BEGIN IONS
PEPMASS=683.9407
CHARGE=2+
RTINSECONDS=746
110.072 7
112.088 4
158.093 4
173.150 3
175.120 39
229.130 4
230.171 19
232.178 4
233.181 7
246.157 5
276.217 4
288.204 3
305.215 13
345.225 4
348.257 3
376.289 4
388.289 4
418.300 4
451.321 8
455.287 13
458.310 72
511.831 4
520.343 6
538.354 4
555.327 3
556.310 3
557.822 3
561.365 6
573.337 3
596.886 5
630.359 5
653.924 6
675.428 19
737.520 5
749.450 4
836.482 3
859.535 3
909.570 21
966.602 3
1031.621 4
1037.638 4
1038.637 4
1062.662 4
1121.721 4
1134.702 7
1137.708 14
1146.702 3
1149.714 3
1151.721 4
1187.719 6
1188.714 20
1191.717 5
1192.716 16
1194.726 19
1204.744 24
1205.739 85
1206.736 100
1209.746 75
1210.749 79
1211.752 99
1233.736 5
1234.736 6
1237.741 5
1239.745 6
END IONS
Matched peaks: 112.088: imm. R-NH3, 158.093: y1-NH3, 175.120: y1, 229.130: y2-NH3, 246.157: y2, 305.215: tag ion, 345.225: y3, 458.310: y4, 511.831: b4++, 555.327: y5-H2O, 556.310: y5-NH3, 561.365: b5++, 573.337: y5, 596.886: b6++, 630.359: y6, 675.428: precursor-NH3++, 737.520: b1, 909.570: b3, 1121.721: b5
Potential peptides:
- (tmtpro)-K(tmtpro)GDIVAR (confidence 99%)
Mods: a TMTpro tag on the N-terminus and a TMTpro tag on K1 | Cleavages seen: 6 of 6 | Neutral mass: 1365.867 Da | Order not shown by the fragments: none

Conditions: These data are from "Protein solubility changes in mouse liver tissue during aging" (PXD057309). The origin of the sample is Mus musculus. The sample was digested using trypsin. For these measurements the instrument was Orbitrap Exploris 480 and fragmentation was done by HCD.